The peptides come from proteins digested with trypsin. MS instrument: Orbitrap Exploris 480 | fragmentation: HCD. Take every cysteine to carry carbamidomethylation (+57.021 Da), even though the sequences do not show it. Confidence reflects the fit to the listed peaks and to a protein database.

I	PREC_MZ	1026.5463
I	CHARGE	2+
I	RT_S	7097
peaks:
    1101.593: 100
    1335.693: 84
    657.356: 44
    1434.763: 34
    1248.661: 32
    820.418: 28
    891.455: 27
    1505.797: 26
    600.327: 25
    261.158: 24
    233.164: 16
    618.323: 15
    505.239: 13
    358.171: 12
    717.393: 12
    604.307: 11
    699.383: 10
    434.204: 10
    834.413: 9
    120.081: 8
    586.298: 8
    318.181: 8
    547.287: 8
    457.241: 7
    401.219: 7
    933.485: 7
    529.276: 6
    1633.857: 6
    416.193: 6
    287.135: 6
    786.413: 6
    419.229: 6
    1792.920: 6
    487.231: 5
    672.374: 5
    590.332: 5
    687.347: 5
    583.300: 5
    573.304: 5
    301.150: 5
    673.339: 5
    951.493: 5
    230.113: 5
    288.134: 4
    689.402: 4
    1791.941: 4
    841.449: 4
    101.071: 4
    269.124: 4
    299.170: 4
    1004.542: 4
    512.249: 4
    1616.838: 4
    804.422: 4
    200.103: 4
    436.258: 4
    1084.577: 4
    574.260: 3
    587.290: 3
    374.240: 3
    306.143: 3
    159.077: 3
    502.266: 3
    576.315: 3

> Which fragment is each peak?
374.240,y3 +LNK
657.356,y6 +GPE
820.418,y7 +Y
891.455,y8 +A
1004.542,y9 +I
1101.593,y10 +P
1248.661,y11 +F
1335.693,y12 +S
1434.763,y13 +V
1505.797,y14 +A
1633.857,y15 +Q
261.158,b2 +IF
318.181,b3 +G
419.229,b4 +T
547.287,b5 +Q
618.323,b6 +A
717.393,b7 +V
804.422,b8 +S
951.493,b9 +F
1791.941,b17
1616.838,y15-NH3
401.219,b4-H2O
529.276,b5-H2O
699.383,b7-H2O
786.413,b8-H2O
933.485,b9-H2O
233.164,a2
590.332,a6
689.402,a7
159.077,int GT
200.103,int QA
230.113,int TQ
269.124,int GTQ-H2O
287.135,int GTQ
288.134,int FGT-H2O
299.170,int QAV
301.150,int TQA
306.143,int FGT
358.171,int GTQA
434.204,int FGTQ
502.266,int PIAYG
101.071,imm. Q
120.081,imm. F

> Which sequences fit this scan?
IFGTQAVSFPIAYGPELNK
P(correct): 99%

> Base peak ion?
At m/z 1101.593 the ion is y10, which denotes the last 10 residues (PIAYGPELNK), charge 1+.

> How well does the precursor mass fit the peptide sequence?
m/z calculated: 1026.5437. Resulting error: +2.6 ppm.

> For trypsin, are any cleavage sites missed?
It has none.